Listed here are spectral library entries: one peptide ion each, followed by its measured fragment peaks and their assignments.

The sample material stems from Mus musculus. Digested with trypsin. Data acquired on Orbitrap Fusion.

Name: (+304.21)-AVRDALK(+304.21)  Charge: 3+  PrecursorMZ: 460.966
149.156 10
149.165 15
149.171 17
149.175 14
149.180 42
149.191 22
149.195 14
149.200 17
149.204 10
149.209 10
230.171 33
305.216 27 cleaved tag
325.220 13
337.736 13
354.179 10
373.729 26 b4++
376.252 56 b1
388.289 13
418.251 11
451.321 69 y1
451.792 12
474.795 57
475.322 34 b2
564.406 23 y2
576.366 10
604.875 11
610.377 14
610.877 28
611.378 31
612.383 34
613.386 46
635.442 19 y3
729.423 58 b4-NH3
750.469 12 y4
789.446 11
790.454 16
793.465 17
800.459 17 b5-NH3
997.602 11
1032.589 11
1041.586 22
1043.587 22
1044.591 25
1047.607 20
1049.612 23
1051.618 15
1053.622 11
1054.623 22
1058.612 81
1060.612 84
1062.613 100
1064.632 73
1066.635 88
1068.644 69
1070.646 98
1072.647 82
1086.612 9
1088.600 10
1089.612 17
1091.611 16
1094.630 11
1096.632 10
1098.639 16
1100.642 13
Reliability: almost certain, 99%

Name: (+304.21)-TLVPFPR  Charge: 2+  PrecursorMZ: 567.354
112.087 6 immonium R-NH3
115.087 7
120.081 3 immonium F
140.082 10
158.093 9 y1-NH3
175.120 18 y1
181.544 10
185.104 3
197.129 3 int(VP)
201.123 3
212.140 22
217.134 12 int(PF-CO)
230.151 8
230.171 3
245.129 11 int(PF)
254.162 3 y2-H2O
255.146 100 y2-NH3
255.156 5
272.173 25 y2
305.216 4 cleaved tag
318.200 2
330.192 3
344.851 3
359.209 3
397.018 3
402.215 10 y3-NH3
406.264 14 b1
419.241 3 y3
446.286 4
456.261 4
464.295 3
491.352 5 a2
499.268 29 y4-NH3
501.339 5 b2-H2O
516.295 45 y4
519.348 48 b2
590.421 11 a3
615.364 7 y5
618.417 71 b3
715.468 5 b4
728.447 8 y6
815.615 3
829.494 5
834.543 5 a5
862.534 4 b5
886.520 4
892.721 2
904.538 11
930.538 4
932.551 6
955.539 5
956.543 6
958.557 7
959.554 7
961.563 9
962.553 5
972.567 36
973.566 37
974.567 61
976.577 83
978.583 62
979.583 73
1001.568 3
1003.569 7
Reliability: almost certain, 99%

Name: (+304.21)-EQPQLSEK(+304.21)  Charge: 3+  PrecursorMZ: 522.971
111.632 2
115.087 22
124.790 2
125.366 2
136.559 2
137.457 2
138.456 2
155.985 3
158.329 2
164.771 2
181.610 3
185.166 3
189.088 5
201.124 4 int(LS)
209.093 7
226.057 3
226.119 25 int(QP)
230.170 5
281.662 5
294.182 5
305.215 16 cleaved tag
315.051 3
342.270 3
406.262 4 a1
409.793 4
434.215 3
434.258 47 b1
436.302 3
445.251 4
451.285 13
451.321 29 y1
495.291 3
533.318 3
534.322 15 a2
545.291 6 b2-NH3
561.314 5
562.317 100 b2
562.351 6 y2-H2O
580.364 17 y2
659.369 5 b3
667.396 39 y3
748.993 3
759.433 11 a4
780.481 10 y4
787.428 14 b4
1248.638 4
Reliability: almost certain, 99%

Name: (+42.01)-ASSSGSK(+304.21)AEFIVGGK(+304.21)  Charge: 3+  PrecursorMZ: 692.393
111.923 5
114.431 5
120.081 18 immonium F
122.262 6
124.432 5
141.336 7
159.959 7
163.586 7
173.639 6
179.736 8
181.544 50
184.478 7
197.980 6
201.087 24 b2
202.182 7
213.507 7
230.171 13
233.166 8
242.114 7
252.099 21
253.248 7
259.923 7
268.012 7
270.109 28 b3-H2O
283.354 8
288.120 11 b3
300.520 7
305.216 23 cleaved tag
307.495 8
357.142 19 b4-H2O
378.590 8
386.886 7
388.290 35
414.164 10 b5-H2O
451.322 13 y1
502.333 17
502.772 11 b8-H2O++
508.344 28 y2
522.044 8
559.353 17
565.365 100 y3
664.396 10 int(SGSK(+304.21))
664.434 38 y4
727.319 9
777.443 10
874.366 8
924.588 8 y6
951.506 15 b7
1151.585 13 b9
Reliability: almost certain, 99%

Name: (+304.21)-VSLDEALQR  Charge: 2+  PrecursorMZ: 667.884
116.071 6
149.134 6
149.143 8
149.156 15
149.160 9
149.165 19
149.169 24
149.174 15
149.178 42
149.188 53
149.192 19
149.196 18
149.201 20
149.206 14
149.210 14
149.214 9
149.310 7
159.028 7
160.745 7
166.747 7
172.651 7
175.119 37 y1
181.545 16
181.881 7
182.966 7
215.394 7
218.067 7
242.151 7
265.753 7
268.142 7
270.418 7
283.934 7
286.152 26 y2-NH3
303.178 11 y2
305.216 17 cleaved tag
329.851 7
360.322 8
376.290 16 a1
381.306 7
399.238 8 y3-NH3
404.284 21 b1
416.241 8
416.262 14 y3
429.199 9 int(LDEA)
445.194 8 int(SLDE)
487.301 27 y4
604.402 10 b3
616.343 80 y5
718.617 8
719.428 30 b4
848.471 26 b5
919.508 25 b6
931.487 20 y8
1032.592 13 b7
1086.977 8
1105.609 10
1157.610 18
1173.618 13
1174.620 19
1175.628 97
1177.635 100
1179.642 17
1180.644 43
1184.062 10
Reliability: almost certain, 99%